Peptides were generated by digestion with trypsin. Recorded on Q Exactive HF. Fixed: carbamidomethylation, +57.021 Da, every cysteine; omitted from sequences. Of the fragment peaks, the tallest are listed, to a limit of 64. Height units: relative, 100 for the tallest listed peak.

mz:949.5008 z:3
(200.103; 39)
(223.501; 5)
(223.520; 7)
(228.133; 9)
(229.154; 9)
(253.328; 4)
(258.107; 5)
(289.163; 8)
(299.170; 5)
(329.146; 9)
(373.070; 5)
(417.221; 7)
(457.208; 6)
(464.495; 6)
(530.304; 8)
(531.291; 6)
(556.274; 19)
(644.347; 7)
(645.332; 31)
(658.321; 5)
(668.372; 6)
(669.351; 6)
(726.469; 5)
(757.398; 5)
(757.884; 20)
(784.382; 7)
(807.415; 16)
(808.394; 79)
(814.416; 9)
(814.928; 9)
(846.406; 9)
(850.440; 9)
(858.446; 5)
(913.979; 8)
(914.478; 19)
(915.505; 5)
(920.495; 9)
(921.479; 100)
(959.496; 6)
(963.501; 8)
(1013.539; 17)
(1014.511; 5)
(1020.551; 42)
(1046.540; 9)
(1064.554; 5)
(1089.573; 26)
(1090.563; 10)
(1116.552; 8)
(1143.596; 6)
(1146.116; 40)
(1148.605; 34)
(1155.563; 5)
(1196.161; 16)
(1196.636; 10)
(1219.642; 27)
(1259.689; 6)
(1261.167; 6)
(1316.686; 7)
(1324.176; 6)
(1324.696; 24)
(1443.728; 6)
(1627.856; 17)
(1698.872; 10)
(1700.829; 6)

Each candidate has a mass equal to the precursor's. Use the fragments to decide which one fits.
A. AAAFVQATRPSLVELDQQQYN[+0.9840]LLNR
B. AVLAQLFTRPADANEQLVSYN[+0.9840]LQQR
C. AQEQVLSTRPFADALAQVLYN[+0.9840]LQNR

Choice C (AQEQVLSTRPFADALAQVLYN[+0.9840]LQNR).

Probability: 0.90
Interpreted peaks: 200.103 (b2), 228.133 (internal QV), 258.107 (internal QE), 289.163 (y2), 299.170 (internal AQV), 329.146 (b3), 417.221 (y3), 457.208 (b4), 530.304 (y4), 556.274 (b5), 645.332 (y5), 669.351 (b6), 757.884 (b14++), 808.394 (y6), 814.416 (b15++), 913.979 (b17++), 921.479 (y7), 963.501 (b18++), 1013.539 (b9), 1020.551 (y8), 1089.573 (y19++), 1146.116 (y20++), 1148.605 (y9), 1219.642 (y10), 1259.689 (y22++), 1324.176 (y23++), 1443.728 (b13), 1627.856 (b15), 1698.872 (b16)